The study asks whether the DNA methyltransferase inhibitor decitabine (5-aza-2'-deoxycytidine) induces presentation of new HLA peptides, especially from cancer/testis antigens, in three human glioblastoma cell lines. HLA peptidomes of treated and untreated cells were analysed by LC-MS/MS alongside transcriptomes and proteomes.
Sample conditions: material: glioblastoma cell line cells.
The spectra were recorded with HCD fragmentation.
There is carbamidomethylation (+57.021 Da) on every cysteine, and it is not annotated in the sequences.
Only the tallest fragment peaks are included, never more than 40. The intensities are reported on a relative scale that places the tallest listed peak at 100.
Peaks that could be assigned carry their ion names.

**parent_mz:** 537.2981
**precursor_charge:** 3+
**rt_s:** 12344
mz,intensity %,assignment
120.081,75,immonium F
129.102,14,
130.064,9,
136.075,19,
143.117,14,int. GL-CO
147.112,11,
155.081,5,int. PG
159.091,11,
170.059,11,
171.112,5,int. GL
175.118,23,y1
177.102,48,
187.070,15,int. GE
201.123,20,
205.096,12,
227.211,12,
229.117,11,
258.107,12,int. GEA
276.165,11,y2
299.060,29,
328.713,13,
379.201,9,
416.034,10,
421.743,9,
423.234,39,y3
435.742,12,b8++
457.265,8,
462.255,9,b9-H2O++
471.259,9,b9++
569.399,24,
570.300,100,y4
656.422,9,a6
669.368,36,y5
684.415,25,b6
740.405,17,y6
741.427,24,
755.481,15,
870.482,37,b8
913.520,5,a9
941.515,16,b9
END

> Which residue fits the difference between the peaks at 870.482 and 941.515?
The gap amounts to 71.033; the matching residue is alanine (A) at residue mass 71.037.

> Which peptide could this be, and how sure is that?
FRLPGLGEAVFFTR - high, 99%